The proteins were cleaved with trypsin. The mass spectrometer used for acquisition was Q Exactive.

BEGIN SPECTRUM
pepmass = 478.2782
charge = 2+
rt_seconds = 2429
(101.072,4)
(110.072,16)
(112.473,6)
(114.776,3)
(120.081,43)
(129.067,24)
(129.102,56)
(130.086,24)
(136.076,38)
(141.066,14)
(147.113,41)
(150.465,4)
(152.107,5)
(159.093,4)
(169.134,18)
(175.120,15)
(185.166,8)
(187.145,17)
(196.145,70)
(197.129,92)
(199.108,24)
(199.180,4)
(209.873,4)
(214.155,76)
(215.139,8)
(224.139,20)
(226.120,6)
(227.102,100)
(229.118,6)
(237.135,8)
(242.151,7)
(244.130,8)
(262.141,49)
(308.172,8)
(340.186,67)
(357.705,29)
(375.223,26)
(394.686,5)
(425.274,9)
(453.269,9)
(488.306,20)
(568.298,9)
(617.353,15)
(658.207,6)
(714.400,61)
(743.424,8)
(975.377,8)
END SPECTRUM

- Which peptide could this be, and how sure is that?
  1. QLPEILDK [very strong]

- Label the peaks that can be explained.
  147.11 → y1
262.14 → y2
375.22 → y3
488.31 → y4
617.35 → y5
714.40 → y6
357.71 → y6^2
242.15 → b2
129.10 → y1-H2O
130.09 → y1-NH3
244.13 → y2-H2O
224.14 → b2-H2O
101.07 → a1
214.16 → a2
340.19 → int. LPE
453.27 → int. LPEI
568.30 → int. PEILD

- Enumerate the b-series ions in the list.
  b2.

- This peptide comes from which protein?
  Diguanylate cyclase (TPE_2716, S6A295, Treponema pedis), residues 67 to 74.